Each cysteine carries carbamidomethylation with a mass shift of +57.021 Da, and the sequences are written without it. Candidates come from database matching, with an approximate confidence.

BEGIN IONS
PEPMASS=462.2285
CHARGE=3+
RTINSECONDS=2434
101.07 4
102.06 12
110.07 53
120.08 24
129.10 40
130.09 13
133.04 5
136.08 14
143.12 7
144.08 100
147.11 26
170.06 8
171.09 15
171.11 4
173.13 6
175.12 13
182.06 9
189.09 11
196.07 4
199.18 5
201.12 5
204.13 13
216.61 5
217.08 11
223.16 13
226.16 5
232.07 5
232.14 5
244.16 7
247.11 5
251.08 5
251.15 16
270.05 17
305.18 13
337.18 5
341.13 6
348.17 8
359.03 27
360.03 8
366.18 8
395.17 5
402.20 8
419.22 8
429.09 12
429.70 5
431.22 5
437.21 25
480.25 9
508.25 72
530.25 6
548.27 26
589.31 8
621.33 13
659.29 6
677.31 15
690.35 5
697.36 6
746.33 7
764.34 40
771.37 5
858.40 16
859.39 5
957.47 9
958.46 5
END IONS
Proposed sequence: HIDAALSEENTGK
How sure: 0.99
PTMs: none; Chemical formula: C57H93N17O23; Theoretical neutral mass: 1383.6630 Da; Intensity explained: 55%; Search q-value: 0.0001; Species: Homo sapiens; Neutral mass: 1383.664 Da; Residues whose order the peaks leave open: H1-I2
Explained peaks: {"imm. E": 102.06, "imm. H": 110.07, "y1-H2O": 129.10, "y1-NH3": 130.09, "y1": 147.11, "int(LS-CO)": 173.13, "int(SE-CO)": 189.09, "int(LS)": 201.12, "y2": 204.13, "int(SE)": 217.08, "a2": 223.16, "b2": 251.15, "y3": 305.18, "b3-H2O": 348.17, "b3": 366.18, "y4-NH3": 402.20, "y4": 419.22, "b4": 437.21, "a5": 480.25, "b5": 508.25, "y5-H2O": 530.25, "y5": 548.27, "b6": 621.33, "y6-H2O": 659.29, "y6": 677.31, "b7-H2O": 690.35, "y7-H2O": 746.33, "y7": 764.34}

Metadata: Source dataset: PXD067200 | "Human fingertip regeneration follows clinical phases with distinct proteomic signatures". Sample organism: Homo sapiens. Proteolysis: trypsin. Spectra from Q Exactive HF.